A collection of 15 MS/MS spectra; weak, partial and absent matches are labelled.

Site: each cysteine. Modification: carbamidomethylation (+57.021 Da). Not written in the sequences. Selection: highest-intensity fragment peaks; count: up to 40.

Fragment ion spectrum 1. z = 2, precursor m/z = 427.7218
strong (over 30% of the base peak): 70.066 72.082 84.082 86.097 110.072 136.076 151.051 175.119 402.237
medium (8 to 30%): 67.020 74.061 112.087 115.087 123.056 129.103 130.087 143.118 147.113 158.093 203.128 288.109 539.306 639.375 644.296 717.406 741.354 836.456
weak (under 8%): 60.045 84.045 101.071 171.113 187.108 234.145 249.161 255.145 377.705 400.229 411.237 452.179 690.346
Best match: IPDEAGPR 0.80 / something unlisted 0.20
Peak identities: imm P = 70.066, imm L/I = 86.097, y1 = 175.119, y7 = 741.354, imm R-NH3 = 112.087, y1-NH3 = 158.093, y6 = 644.296, y2-NH3 = 255.145, y4 = 400.229, imm E-H2O = 84.045

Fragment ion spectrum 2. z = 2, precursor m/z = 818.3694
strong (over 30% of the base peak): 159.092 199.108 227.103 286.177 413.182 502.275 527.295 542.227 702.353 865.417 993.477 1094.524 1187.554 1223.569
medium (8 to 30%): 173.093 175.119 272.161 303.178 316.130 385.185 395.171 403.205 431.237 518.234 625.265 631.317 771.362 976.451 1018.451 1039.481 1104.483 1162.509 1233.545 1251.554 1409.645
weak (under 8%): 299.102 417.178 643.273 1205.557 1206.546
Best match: unknown

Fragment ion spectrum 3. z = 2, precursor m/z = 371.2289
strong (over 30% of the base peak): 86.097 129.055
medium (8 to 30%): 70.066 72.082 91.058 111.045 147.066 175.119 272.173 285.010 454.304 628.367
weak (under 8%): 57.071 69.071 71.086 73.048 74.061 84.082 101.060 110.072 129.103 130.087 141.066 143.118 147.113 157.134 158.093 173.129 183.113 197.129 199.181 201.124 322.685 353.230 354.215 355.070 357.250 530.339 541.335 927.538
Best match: ISSPPIK 0.85 / something unlisted 0.15
Peak identities: imm L/I = 86.097, imm P = 70.066, y4 = 454.304, y6 = 628.367, a2 = 173.129, imm K-NH3 = 84.082, y1-H2O = 129.103, y5 = 541.335, y1 = 147.113, b2-H2O = 183.113, y3 = 357.250, b2 = 201.124, y1-NH3 = 130.087

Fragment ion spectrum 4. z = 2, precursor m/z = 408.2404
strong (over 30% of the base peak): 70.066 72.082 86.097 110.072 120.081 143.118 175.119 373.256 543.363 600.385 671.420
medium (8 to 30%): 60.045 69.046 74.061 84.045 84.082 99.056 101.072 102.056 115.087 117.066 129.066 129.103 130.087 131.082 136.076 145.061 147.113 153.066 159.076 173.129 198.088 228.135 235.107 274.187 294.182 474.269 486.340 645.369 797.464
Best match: GSAGGIVVR 0.99
Peak identities: y6 = 600.385, imm L/I = 86.097, y1 = 175.119, y3 = 373.256, imm V = 72.082, y7 = 671.420, y5 = 543.363, b3-H2O = 198.088, b2 = 145.061, a2 = 117.066, internal AG-CO = 101.072, internal AG = 129.066, internal SA-CO = 131.082, y2 = 274.187, y4 = 486.340, internal SA = 159.076, imm S = 60.045, internal GGI = 228.135

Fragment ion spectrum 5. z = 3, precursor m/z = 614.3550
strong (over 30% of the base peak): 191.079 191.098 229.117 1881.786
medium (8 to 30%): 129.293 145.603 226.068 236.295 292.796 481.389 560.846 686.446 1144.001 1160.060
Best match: unidentified

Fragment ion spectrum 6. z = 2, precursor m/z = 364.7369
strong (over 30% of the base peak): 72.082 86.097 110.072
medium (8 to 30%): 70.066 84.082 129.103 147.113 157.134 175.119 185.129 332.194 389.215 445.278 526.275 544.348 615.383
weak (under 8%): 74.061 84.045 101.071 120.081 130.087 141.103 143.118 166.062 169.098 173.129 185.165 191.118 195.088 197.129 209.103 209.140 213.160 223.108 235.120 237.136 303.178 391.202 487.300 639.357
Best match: LAVIGQK 0.85 / something unlisted 0.15
Peak identities: imm L/I = 86.097, imm V = 72.082, a2 = 157.134, y3 = 332.194, b2 = 185.129, y1-H2O = 129.103, y5 = 544.348, y4 = 445.278, y6 = 615.383, y1 = 147.113, imm K-NH3 = 84.082, internal VI-CO = 185.165, imm Q = 101.071, internal VI = 213.160, y1-NH3 = 130.087, imm Q-NH3 = 84.045

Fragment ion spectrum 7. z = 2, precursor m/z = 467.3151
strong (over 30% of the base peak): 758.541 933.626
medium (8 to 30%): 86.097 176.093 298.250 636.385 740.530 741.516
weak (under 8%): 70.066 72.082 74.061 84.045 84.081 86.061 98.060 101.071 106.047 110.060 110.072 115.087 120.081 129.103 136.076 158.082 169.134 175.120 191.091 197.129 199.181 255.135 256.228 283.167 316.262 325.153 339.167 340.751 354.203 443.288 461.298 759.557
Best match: not identified

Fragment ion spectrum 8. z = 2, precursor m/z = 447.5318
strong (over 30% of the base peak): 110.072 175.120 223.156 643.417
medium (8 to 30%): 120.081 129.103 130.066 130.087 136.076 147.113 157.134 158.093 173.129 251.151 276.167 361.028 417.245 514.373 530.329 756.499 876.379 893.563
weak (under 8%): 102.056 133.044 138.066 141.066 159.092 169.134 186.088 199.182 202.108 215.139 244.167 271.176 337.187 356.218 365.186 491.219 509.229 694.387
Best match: unidentified

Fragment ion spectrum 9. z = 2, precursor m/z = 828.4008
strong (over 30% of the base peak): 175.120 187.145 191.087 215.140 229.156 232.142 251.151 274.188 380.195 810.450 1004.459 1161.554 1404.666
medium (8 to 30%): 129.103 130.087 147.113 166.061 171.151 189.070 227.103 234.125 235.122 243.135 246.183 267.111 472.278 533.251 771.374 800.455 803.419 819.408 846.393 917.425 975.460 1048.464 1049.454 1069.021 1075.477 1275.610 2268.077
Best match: not identified

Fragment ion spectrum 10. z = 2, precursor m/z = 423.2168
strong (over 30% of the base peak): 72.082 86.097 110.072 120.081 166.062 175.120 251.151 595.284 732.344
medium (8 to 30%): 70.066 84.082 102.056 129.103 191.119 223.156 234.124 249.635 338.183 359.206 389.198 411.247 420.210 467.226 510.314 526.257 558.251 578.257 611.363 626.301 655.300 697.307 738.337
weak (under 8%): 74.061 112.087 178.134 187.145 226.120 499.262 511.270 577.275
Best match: no confident match

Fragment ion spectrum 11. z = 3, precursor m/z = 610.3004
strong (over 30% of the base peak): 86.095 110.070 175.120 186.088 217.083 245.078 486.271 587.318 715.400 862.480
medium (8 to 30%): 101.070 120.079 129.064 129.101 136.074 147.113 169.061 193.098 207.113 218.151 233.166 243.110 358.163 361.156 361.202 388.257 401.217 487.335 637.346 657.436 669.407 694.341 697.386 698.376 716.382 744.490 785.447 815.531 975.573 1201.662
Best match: not identified

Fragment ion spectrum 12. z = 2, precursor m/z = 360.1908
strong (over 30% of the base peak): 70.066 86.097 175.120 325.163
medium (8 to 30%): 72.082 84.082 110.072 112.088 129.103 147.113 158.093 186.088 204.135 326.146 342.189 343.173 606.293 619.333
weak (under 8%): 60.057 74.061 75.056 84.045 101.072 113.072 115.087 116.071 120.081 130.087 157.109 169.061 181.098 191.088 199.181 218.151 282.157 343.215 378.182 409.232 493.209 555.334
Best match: no peptide assigned

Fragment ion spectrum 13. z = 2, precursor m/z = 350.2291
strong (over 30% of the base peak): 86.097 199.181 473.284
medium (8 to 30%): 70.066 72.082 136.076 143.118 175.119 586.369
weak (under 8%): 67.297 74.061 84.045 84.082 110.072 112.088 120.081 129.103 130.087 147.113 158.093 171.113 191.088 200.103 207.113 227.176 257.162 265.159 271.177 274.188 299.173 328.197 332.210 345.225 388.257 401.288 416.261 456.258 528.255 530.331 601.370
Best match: LLGAAVR 0.95
Peak identities: imm L/I = 86.097, y5 = 473.284, a2 = 199.181, imm V = 72.082, y1 = 175.119, y6 = 586.369, internal LG-CO = 143.118, b2 = 227.176, internal LG = 171.113, internal GAA = 200.103, y2-NH3 = 257.162, y4 = 416.261, y3 = 345.225, y1-NH3 = 158.093, internal GAAV = 299.173, y3-NH3 = 328.197, y5-NH3 = 456.258, y2 = 274.188, imm R-NH3 = 112.088

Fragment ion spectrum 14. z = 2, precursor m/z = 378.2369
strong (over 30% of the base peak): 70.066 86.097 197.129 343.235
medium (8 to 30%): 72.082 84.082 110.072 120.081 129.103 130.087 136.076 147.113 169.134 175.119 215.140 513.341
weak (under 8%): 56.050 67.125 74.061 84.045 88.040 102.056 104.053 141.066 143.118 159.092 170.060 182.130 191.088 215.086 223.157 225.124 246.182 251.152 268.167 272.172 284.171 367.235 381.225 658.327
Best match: ELGLPVK 0.70 / something unlisted 0.30
Peak identities: imm L/I = 86.097, imm P = 70.066, y3 = 343.235, internal PV = 197.129, y1 = 147.113, imm V = 72.082, y1-H2O = 129.103, imm K-NH3 = 84.082, internal PV-CO = 169.134, a2 = 215.140, y5 = 513.341, y1-NH3 = 130.087, imm E-H2O = 84.045, y2 = 246.182, b2-H2O = 225.124, a1 = 102.056, internal GLP = 268.167, internal GLPV = 367.235

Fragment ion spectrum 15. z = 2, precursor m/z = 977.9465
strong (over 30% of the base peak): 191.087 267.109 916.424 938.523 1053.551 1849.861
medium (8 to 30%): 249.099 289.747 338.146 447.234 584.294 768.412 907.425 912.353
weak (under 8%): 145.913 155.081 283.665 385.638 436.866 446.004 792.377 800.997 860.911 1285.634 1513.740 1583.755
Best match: unassigned

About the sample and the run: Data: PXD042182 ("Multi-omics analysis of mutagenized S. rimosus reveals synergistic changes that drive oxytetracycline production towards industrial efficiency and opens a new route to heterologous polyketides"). The sample was prepared from Streptomyces rimosus subsp. rimosus. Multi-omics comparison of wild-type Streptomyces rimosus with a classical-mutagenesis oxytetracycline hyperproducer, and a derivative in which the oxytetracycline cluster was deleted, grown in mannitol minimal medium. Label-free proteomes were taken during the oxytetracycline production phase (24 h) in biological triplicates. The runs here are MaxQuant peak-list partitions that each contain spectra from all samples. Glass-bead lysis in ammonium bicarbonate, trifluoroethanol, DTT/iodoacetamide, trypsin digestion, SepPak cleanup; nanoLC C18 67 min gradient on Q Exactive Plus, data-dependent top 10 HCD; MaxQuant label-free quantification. Proteins were cut into peptides with trypsin. Multiply charged fragments may be listed at their singly charged m/z, since the data were charge-deconvoluted.